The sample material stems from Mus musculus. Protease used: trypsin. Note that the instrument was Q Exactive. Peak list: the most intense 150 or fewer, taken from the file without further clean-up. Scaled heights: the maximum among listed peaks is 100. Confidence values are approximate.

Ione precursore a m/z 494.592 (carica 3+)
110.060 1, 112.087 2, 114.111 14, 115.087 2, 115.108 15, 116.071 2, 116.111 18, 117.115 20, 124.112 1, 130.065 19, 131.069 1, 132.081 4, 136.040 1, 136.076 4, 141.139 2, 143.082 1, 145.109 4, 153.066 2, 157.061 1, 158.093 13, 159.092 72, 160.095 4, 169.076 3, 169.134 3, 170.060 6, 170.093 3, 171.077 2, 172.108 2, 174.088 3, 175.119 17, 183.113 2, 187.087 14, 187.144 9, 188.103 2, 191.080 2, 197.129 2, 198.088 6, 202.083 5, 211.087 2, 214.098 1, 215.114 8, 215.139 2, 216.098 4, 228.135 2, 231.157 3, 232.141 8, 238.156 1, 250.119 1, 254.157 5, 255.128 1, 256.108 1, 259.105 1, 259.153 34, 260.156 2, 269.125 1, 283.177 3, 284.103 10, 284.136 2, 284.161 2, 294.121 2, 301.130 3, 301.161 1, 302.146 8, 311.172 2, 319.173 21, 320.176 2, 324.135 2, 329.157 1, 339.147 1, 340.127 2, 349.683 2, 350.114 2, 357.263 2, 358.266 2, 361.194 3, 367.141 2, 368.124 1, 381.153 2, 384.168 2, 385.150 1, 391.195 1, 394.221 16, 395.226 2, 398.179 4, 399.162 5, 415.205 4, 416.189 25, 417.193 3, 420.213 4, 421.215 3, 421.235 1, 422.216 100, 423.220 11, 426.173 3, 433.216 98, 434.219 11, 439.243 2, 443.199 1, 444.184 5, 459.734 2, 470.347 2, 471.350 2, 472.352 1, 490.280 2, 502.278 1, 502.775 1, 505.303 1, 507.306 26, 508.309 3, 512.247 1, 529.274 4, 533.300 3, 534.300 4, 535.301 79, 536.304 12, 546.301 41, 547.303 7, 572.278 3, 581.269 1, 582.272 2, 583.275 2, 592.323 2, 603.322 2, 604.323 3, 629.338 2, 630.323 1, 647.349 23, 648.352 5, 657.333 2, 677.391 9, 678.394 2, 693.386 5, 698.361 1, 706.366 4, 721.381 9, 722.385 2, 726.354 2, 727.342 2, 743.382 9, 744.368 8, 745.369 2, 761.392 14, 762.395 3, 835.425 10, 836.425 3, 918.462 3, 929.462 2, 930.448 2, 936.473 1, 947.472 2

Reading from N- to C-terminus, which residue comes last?
The residue is arginine (R).

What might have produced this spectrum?
[+144.1021]-NYIWNTLNSGR [very strong, 99%]

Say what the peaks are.
112.09 = R-NH3 immonium | 114.11 = tag reporter | 115.11 = tag reporter | 116.11 = tag reporter | 117.12 = tag reporter | 136.08 = Y immonium | 145.11 = intact tag | 158.09 = y1-NH3 | 159.09 = W immonium | 160.10 = W immonium 13C | 174.09 = int NS-CO | 175.12 = y1 | 187.14 = int TL-CO | 188.10 = int NT-CO | 197.13 = int TL-H2O | 198.09 = int NT-H2O | 202.08 = int NS | 215.11 = y2-NH3 | 215.14 = int TL | 216.10 = int NT | 228.14 = int LN | 231.16 = a1 | 232.14 = y2 | 259.11 = int NSG | 259.15 = b1 | 260.16 = b1 13C | 301.13 = int WN | 301.16 = y3-H2O | 302.15 = y3-NH3 | 319.17 = y3 | 320.18 = y3 13C | 394.22 = a2 | 395.23 = a2 13C | 415.21 = y4-H2O | 416.19 = y4-NH3 | 417.19 = y4-NH3 13C | 422.22 = b2 | 423.22 = b2 13C | 433.22 = y4 | 434.22 = y4 13C | 507.31 = a3 | 508.31 = a3 13C | 529.27 = y5-NH3 | 535.30 = b3 | 536.30 = b3 13C | 546.30 = y5 | 547.30 = y5 13C | 629.34 = y6-H2O | 630.32 = y6-NH3 | 647.35 = y6 | 648.35 = y6 13C | 693.39 = a4 | 721.38 = b4 | 722.39 = b4 13C | 743.38 = y7-H2O | 744.37 = y7-NH3 | 745.37 = y7-NH3 13C | 761.39 = y7 | 762.40 = y7 13C | 835.43 = b5 | 836.43 = b5 13C | 918.46 = b6-H2O | 929.46 = y8-H2O | 930.45 = y8-NH3 | 936.47 = b6 | 947.47 = y8